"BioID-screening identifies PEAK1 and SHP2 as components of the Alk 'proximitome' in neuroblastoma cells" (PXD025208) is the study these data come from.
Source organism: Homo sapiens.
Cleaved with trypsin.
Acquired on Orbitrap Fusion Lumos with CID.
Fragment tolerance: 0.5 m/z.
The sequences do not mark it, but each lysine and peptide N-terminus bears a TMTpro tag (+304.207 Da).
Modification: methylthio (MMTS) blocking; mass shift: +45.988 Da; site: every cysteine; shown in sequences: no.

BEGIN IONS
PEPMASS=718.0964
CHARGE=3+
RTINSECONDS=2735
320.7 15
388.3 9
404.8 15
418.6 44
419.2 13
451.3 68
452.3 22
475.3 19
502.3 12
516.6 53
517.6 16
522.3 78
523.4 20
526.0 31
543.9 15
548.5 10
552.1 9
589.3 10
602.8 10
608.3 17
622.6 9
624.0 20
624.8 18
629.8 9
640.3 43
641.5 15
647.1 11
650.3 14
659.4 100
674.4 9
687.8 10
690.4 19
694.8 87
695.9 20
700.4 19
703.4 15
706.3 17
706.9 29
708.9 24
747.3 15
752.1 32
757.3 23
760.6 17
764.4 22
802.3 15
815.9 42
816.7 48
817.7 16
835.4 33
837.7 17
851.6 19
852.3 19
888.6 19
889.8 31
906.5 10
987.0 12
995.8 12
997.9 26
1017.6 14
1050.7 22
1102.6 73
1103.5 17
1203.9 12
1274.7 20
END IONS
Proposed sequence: TPHPVLTPVAANQAK
Certainty: 99%
Formula: C85[13C]14H164N22[15N]4O26; Bonds covered: 10 of 14; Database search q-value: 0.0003; Source protein: Nuclear pore complex protein Nup214 (NUP214, P35658); Species: Homo sapiens; Observed mass: 2151.267 Da; Stretches of unproven order: T1-H3, V5-L6, P8-V9
Ions assigned: {"b3(2+)": 320.7, "b5(2+) or y5(2+)": 418.6, "y1": 451.3, "y1 isotope": 452.3, "a2 or b6(2+)": 475.3, "y2": 522.3, "y2 isotope": 523.4, "b7(2+)": 526.0, "y8(2+)": 552.1, "y9(2+)": 602.8, "b9(2+)": 624.0, "b3": 640.3, "b3 isotope": 641.5, "y3 or b10-18(2+)": 650.3, "b10(2+) or y10(2+)": 659.4, "b11(2+)": 694.8, "y11(2+)": 708.9, "b12(2+)": 752.1, "y12(2+)": 757.3, "y4": 764.4, "b13(2+)": 815.9, "y5": 835.4, "b14(2+)": 851.6, "y6": 906.5, "b7": 1050.7, "y8": 1102.6, "y8 isotope": 1103.5}